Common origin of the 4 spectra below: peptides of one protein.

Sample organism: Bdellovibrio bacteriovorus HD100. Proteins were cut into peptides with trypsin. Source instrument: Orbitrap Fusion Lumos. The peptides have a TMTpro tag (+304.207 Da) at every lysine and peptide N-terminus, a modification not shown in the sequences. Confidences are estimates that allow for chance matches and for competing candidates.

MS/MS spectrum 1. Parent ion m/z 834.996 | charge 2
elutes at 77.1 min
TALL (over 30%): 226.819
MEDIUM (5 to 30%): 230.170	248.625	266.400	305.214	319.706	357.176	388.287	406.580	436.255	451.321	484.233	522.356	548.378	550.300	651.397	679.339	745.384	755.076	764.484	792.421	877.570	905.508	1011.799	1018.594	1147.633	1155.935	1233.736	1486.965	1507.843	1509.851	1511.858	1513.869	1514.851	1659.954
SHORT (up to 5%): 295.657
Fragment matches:
792.421 b4
905.508 b5
679.339 b3
1018.594 b6
522.356 y2
651.397 y3
436.255 b1
305.214 whole tag
451.321 y1
1147.633 b7
764.484 y4
1233.736 y8
877.570 y5
550.300 b2
357.176 int(NEI)
Hits:
1. MNEIILEAK - 99%

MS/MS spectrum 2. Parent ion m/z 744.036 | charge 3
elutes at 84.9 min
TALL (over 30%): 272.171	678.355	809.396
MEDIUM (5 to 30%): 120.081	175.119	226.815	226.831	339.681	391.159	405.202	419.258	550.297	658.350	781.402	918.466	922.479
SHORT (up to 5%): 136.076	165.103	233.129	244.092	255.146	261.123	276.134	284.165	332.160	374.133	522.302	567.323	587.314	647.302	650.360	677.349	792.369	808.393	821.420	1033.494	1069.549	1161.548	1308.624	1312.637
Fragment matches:
272.171 y2
809.396 b4
678.355 b3
918.466 y8
922.479 b5
419.258 b1
550.297 b2
120.081 immonium F
658.350 y6
391.159 int(FQD)
781.402 a4
175.119 y1
1033.494 y9
1312.637 b8
650.360 a3
647.302 int(PYASLD)
522.302 a2
1069.549 b6
1308.624 y11
587.314 y5
233.129 int(PY-CO)
276.134 int(FQ)
792.369 b4-NH3
255.146 y2-NH3
821.420 y7
136.076 immonium Y
1161.548 y10
244.092 int(QD)
261.123 int(PY)
332.160 int(PYA)
Hits:
1. NMQMIFQDPYASLDPR - 99%

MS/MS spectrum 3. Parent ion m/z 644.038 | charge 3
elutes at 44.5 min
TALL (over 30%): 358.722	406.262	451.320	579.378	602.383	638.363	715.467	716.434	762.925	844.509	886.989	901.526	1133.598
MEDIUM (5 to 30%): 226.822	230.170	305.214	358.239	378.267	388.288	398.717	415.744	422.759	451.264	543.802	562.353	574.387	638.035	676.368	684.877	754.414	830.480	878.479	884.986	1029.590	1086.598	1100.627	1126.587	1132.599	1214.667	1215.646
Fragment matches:
406.262 b1
451.320 y1
602.383 b3
579.378 y2
638.363 p-NH3(3+)
715.467 b4
762.925 y11(2+)
358.722 y3(2+)
901.526 b6
716.434 y3
844.509 b5
562.353 y2-NH3
1214.667 b9
830.480 y4
305.214 whole tag
676.368 b10(2+)
1029.590 b7
543.802 y7(2+)
1086.598 y7
754.414 y11-NH3(2+)
1100.627 b8
1215.646 y8
451.264 y5(2+)
415.744 y4(2+)
638.035 p-H2O(3+)
574.387 a3
378.267 a1
Hits:
1. TPVLEGQANHQK - 99%

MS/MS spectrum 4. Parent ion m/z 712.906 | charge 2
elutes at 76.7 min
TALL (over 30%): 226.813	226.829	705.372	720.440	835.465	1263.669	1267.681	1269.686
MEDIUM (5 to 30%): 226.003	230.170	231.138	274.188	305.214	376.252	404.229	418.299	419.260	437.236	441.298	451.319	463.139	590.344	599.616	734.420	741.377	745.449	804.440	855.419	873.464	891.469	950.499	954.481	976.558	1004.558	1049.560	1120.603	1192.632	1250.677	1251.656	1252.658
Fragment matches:
720.440 y6
835.465 y7
705.372 b4
891.469 b6
376.252 b1
873.464 b6-H2O
1049.560 y9
590.344 b3
1004.558 b7
1250.677 b9
950.499 y8
804.440 b5
404.229 y3-NH3
274.188 y2
976.558 a7
305.214 whole tag
Hits:
1. AVDDVSLFVR - 99%

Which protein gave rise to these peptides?
Oligopeptide ABC transporter, ATP-binding protein (appF, Q6ML32).

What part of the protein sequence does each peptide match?
MNEIILEAK (3-11), AVDDVSLFVR (33-42), NMQMIFQDPYASLDPR (96-111), TPVLEGQANHQK (306-317).

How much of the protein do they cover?
Residue count: 47 covered of 329 total (14%).